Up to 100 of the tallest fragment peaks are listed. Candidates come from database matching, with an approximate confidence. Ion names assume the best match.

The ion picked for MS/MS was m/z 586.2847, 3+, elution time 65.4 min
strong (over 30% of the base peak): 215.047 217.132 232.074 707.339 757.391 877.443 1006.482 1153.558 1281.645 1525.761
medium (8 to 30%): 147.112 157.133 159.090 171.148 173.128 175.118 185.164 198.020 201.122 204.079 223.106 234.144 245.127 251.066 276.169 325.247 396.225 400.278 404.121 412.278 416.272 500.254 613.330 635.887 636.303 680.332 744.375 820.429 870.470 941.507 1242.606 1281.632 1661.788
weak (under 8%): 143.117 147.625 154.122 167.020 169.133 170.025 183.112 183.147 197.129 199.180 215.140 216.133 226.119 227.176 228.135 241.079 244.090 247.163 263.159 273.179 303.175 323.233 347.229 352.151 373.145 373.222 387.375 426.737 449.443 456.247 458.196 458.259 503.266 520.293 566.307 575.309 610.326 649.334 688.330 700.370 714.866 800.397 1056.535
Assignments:
147.112 y1+
234.144 y2+
347.229 y3+
636.303 y5+
707.339 y6+
820.429 y7+
877.443 y8+
1006.482 y9+
1153.558 y10+
1281.645 y11+
714.866 y12++
1525.761 y13+
232.074 b2+
216.133 y2-H2O+
458.259 y4-H2O+
204.079 a2+
373.222 int PFK
520.293 int PFKF
649.334 int PFKFE
Best candidate: AC[+57.0215]PFKFEGIAC[+57.0215]EISK
Probability: 99%
Modified residues: carbamidomethylation on C2 and carbamidomethylation on C11
Calculated monoisotopic mass: 1755.8324 Da
Matched intensity: 38%
Bond coverage: 12 of 14
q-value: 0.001
Organism: Homo sapiens
Termini: one end was not made by the enzyme

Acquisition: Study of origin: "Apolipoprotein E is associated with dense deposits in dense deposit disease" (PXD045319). The sample was obtained from Homo sapiens. Sample details: material: laser-microdissected glomeruli (FFPE kidney biopsy); clinical group: dense deposit disease. The protease used was trypsin.